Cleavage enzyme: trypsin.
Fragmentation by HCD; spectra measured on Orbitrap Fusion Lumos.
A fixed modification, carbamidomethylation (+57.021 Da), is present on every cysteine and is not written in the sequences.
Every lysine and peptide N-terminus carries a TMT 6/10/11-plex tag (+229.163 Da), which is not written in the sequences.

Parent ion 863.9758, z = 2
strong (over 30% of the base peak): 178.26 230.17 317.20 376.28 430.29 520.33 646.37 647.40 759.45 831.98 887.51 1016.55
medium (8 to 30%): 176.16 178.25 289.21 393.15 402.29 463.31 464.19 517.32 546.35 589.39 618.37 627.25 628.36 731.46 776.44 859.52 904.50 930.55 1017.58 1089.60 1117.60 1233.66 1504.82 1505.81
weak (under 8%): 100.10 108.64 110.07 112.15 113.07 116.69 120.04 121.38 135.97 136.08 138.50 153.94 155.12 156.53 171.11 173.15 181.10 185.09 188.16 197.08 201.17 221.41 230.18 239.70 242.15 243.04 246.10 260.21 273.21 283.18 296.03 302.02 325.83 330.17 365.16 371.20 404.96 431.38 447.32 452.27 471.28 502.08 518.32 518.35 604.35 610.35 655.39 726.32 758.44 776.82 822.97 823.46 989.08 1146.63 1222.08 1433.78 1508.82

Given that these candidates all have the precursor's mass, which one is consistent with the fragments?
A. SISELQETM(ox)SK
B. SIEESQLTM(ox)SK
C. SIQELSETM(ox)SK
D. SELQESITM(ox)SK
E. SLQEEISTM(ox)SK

SISELQETM(ox)SK, choice A. In terms of matched b and y ions, the counts are 11 for A, 7 for B, 8 for C, 6 for D and 7 for E.

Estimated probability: 99%
Fragment ions: whole tag 230.17; b4 646.37; precursor-CH4SO++ 831.98; b6 887.51; y1 376.28; b1 317.20; b5 759.45; b7 1016.55; b2 430.29; y4-CH4SO 647.40; y2 463.31; a2 402.29; b3 517.32; y6-CH4SO 904.50; a1 289.21; a4 618.37; y3-CH4SO 546.35; y5-CH4SO 776.44; y9-CH4SO 1233.66; y7-CH4SO 1017.58; a6 859.52; b8 1117.60; b4-H2O 628.36; a5 731.46; a8 1089.60; y3 610.35; y8-CH4SO 1146.63; internal-ISE 330.17; internal-ELQ 371.20